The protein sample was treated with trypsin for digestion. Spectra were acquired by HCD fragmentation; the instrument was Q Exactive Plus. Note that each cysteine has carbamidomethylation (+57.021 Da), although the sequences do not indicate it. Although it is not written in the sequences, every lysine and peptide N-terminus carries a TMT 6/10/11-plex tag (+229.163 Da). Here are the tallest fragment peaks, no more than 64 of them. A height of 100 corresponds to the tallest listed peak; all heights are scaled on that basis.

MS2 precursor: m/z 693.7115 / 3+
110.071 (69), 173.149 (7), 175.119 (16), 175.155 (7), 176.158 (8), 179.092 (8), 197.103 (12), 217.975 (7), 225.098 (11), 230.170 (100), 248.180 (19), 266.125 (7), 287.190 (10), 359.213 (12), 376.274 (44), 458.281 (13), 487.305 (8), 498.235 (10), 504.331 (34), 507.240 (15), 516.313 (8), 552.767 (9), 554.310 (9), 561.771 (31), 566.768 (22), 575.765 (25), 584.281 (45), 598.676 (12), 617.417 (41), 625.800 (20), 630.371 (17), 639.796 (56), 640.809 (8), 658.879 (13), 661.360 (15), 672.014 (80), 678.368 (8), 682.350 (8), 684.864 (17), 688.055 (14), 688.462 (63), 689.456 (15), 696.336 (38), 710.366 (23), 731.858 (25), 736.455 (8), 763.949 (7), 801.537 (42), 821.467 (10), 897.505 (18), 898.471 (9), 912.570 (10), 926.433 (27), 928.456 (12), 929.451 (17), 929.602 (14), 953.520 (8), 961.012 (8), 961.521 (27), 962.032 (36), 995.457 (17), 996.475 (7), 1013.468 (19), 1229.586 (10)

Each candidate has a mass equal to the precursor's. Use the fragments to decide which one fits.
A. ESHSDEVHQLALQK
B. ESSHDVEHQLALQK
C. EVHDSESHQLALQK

EVHDSESHQLALQK, option C.

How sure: 0.99
Peak assignments: 230.170 = whole tag, 110.071 = imm(H), 688.462 = y4, 639.796 = b9++, 376.274 = y1, 801.537 = y5, 617.417 = y3, 696.336 = b10++, 504.331 = y2, 926.433 = b6, 575.765 = b8++, 731.858 = b11++, 710.366 = b4, 566.768 = b8-H2O++, 1013.468 = b7, 995.457 = b7-H2O, 507.240 = b7++, 929.602 = y6, 458.281 = b2, 197.103 = SH-CO internal, 359.213 = b1, 225.098 = SH internal, 912.570 = y6-NH3, 498.235 = b7-H2O++, 487.305 = y2-NH3, 266.125 = HQ internal